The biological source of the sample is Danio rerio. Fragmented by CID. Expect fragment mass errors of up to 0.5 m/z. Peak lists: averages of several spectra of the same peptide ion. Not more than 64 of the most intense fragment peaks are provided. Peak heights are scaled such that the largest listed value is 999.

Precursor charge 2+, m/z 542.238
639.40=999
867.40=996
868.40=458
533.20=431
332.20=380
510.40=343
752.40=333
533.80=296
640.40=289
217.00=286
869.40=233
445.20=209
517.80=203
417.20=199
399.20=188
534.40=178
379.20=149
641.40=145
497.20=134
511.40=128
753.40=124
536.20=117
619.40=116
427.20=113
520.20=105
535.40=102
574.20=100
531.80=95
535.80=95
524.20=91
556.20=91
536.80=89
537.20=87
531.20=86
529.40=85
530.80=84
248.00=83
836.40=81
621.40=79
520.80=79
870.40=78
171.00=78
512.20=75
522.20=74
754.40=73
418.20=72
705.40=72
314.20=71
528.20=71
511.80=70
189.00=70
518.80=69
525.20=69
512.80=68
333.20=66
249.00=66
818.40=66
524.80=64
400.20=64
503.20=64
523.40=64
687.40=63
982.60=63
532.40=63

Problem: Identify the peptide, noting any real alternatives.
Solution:
- TDDIEMMTK, probability 0.99

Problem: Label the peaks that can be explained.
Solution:
217.00  b2
314.20  b3-H2O
332.20  b3
379.20  y3
417.20  a4
427.20  b4-H2O
445.20  b4
510.40  y4
511.40  y4 13C
533.20  prec-H2O^2
556.20  b5-H2O
574.20  b5
621.40  y5-H2O
639.40  y5
640.40  y5 13C
687.40  b6-H2O
705.40  b6
752.40  y6
753.40  y6 13C
818.40  b7-H2O
836.40  b7
867.40  y7
868.40  y7 13C

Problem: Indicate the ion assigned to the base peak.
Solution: The ion observed at m/z 639.40 is y5. It represents the last 5 residues (EMMTK), charge 1+.

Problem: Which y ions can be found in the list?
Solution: y3, y4, y5, y6 and y7.

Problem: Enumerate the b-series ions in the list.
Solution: b2, b3, b4, b5, b6 and b7.

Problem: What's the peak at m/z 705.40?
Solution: At m/z 705.40: b6, corresponding to the first 6 residues (TDDIEM), charge 1+.